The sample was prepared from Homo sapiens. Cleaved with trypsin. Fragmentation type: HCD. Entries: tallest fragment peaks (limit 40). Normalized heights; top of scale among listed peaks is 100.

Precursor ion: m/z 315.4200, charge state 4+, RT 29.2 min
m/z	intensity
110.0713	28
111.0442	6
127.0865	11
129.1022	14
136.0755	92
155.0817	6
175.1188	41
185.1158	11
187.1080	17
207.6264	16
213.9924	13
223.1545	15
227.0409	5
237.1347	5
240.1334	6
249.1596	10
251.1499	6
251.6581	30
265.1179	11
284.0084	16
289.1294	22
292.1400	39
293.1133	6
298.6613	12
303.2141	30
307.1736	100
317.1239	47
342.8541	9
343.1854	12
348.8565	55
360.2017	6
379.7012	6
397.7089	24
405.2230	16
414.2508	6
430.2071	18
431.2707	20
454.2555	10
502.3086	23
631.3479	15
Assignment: DVHIYEAQKR (almost certain)
Elemental formula: C55H87N17O17; Error: +3.4 ppm; Share of listed intensity explained: 66%; Bonds covered: 8 of 9; Protein: Protein N-lysine methyltransferase METTL21A (METTL21A, Q8WXB1); Organism: Homo sapiens; Residues whose order the peaks leave open: D1-V2
Peaks accounted for: 307.1736 y5-18^2 | 136.0755 immonium Y | 348.8565 y8^3 | 175.1188 y1 | 251.6581 y4^2 | 303.2141 y2 | 110.0713 immonium H | 397.7089 y6^2 | 502.3086 y4 | 431.2707 y3 | 187.1080 a2 | 207.6264 y3-17^2 | 223.1545 internal HI-28 | 631.3479 y5 | 265.1179 internal YE-28 | 454.2555 y7^2 | 414.2508 y3-17 | 251.1499 internal HI | 293.1133 internal YE | 237.1347 internal VH